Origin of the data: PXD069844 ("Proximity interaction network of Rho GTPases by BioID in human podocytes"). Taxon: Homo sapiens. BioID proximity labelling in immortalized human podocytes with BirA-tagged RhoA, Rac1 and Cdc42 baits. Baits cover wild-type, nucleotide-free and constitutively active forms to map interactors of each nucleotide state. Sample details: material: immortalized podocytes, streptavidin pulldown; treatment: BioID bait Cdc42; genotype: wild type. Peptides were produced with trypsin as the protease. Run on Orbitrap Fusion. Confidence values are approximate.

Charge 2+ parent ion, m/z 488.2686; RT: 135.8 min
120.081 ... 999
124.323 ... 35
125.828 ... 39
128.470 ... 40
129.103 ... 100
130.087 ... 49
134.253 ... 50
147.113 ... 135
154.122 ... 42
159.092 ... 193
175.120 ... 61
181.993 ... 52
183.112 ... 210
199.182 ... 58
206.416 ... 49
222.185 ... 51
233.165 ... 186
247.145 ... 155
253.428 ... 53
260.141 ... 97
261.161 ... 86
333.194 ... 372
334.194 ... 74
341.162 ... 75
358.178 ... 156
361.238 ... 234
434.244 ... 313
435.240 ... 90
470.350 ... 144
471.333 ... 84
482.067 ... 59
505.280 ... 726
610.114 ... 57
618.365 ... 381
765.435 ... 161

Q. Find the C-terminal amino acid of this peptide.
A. It is lysine (K).

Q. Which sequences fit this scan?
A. (pyro)-QVFLATWK
Est. probability: 99%

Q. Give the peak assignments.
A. y1 at 147.113, y2 at 333.194, y3 at 434.244, y4 at 505.280, y5 at 618.365, y6 at 765.435, b3 at 358.178, y1-H2O at 129.103, y1-NH3 at 130.087, a2 at 183.112, FL-CO internal at 233.165, VF internal at 247.145, FL internal at 261.161, immonium F at 120.081, immonium W at 159.092

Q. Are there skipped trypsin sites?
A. Missed sites: 0.

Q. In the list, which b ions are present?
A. b3.

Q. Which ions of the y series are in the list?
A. y1, y2, y3, y4, y5 and y6.

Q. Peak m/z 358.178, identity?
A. Assignment for m/z 358.178: b3, i.e. the first 3 residues (QVF), charge 1+.